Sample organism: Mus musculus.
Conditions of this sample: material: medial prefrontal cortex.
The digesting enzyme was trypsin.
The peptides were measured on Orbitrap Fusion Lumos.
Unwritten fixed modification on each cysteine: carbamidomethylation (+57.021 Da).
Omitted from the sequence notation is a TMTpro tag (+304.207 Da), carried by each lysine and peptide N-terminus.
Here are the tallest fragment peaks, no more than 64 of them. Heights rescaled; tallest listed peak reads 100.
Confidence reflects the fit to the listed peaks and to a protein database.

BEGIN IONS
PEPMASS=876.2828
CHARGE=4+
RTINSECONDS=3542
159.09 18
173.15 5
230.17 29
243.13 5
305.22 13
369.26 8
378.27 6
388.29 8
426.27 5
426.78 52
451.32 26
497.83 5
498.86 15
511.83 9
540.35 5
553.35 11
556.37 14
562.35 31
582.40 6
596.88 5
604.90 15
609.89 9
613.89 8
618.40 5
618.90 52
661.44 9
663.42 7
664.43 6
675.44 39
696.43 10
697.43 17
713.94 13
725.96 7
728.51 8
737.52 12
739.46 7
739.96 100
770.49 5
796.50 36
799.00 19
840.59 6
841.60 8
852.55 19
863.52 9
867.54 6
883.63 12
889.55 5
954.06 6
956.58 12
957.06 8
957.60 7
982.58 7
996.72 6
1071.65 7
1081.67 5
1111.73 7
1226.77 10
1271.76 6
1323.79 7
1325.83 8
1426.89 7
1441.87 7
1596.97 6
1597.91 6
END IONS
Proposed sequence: KNGLTLIELWEGLTVDDIKK [99%]
Modifications: only the fixed ones
Elemental formula: C136[13C]28H273N29[15N]8O44
Error: +1.6 ppm
Explained intensity: 30%
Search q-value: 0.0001
Protein match: Succinyl-CoA:3-ketoacid coenzyme A transferase 1, mitochondrial (Oxct1, Q9D0K2)
Protein positions: 481-500
Organism: Mus musculus
Neutral mass: 3501.102 Da
Order not fixed by the main ion series: N2-L6, I7-E8, L9-W10
Matched peaks:
immonium W 159.09
intact tag 305.22
b1^2 369.26
y1 451.32
y3^2 498.86
b5-NH3^2 553.35
y4^2 556.37
b6-NH3^2 609.89
y5^2 613.89
b6^2 618.40
y6^2 663.42
y7^2 713.94
b1 737.52
b8^2 739.46
y8^2 770.49
y9^2 799.00
y10^2 863.52
y2 883.63
y3 996.72
y4 1111.73
y5 1226.77
y6 1325.83
y7 1426.89
y9 1596.97